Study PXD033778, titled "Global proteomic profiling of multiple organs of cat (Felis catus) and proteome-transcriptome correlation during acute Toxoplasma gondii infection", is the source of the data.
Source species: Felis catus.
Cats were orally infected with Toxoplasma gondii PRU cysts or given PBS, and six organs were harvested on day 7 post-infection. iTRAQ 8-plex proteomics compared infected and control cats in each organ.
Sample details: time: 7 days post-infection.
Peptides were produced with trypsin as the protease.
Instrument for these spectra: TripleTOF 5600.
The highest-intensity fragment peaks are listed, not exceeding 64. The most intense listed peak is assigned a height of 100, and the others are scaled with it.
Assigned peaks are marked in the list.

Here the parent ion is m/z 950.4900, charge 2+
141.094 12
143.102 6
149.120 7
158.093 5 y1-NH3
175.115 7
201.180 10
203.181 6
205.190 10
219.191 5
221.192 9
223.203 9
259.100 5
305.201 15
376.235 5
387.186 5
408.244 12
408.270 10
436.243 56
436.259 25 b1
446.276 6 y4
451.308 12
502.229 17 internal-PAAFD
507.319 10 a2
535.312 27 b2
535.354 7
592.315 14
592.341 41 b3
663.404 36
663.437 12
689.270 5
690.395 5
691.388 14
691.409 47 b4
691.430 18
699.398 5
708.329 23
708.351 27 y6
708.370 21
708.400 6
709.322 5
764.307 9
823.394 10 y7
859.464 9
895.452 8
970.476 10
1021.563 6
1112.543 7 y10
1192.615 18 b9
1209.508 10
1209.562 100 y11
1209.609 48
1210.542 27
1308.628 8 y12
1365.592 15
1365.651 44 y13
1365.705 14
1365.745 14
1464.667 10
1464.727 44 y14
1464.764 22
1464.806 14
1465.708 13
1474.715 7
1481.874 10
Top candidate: [iTRAQ8plex]-MVGVPAAFDMMLTGR [0.99]
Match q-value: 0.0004; Precursor neutral mass: 1898.965 Da; Order taken from the database: A6-F8, L12-R15